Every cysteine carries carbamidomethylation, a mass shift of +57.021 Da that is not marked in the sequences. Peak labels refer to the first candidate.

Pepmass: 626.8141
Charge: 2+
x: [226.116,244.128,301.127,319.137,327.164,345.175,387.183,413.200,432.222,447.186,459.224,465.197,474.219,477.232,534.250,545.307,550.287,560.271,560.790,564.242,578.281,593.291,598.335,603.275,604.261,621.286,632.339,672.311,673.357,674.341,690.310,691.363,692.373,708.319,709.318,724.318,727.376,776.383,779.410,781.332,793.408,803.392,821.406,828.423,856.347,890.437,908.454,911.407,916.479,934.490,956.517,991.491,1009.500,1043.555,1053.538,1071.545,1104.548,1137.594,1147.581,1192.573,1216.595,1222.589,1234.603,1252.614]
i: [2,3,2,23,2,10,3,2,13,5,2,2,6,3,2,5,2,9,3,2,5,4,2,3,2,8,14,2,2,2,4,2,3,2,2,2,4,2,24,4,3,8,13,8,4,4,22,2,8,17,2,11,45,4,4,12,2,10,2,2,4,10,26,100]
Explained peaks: 226.116 b2-18, 244.128 b2, 301.127 y2-18, 319.137 y2, 327.164 b3-18, 345.175 b3, 432.222 y3, 465.197 internal TEFS, 474.219 b4, 477.232 internal EFSI, 545.307 y4, 560.790 y9-17^2+, 593.291 a5, 603.275 b5-18, 604.261 b5-17, 621.286 b5, 632.339 y5, 690.310 b6-18, 708.319 b6, 779.410 y6, 793.408 a7, 803.392 b7-18, 821.406 b7, 890.437 y7-18, 908.454 y7, 916.479 b8-18, 934.490 b8, 991.491 y8-18, 1009.500 y8, 1043.555 a9, 1053.538 b9-18, 1071.545 b9, 1137.594 y9, 1252.614 precursor
Best candidate: DKTEFSIIHY (very high, 99%)
Mods: none
Molecular formula: C58H85N13O18
Theoretical neutral mass: 1251.6136 Da
Mass error: +0.1 ppm
Intensity explained: 77%
Cleavages seen: 9 of 9
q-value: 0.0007
Protein match: Myosin-11 (MYH11, P35749)
Taxon: Homo sapiens
Neutral mass: 1251.614 Da
Order taken from the database: none

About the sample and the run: The sample originates from Homo sapiens. Digestion: trypsin. Acquired on timsTOF Pro. These are deconvoluted peaks, so an ion of higher charge, the precursor included, can appear at its 1+ m/z.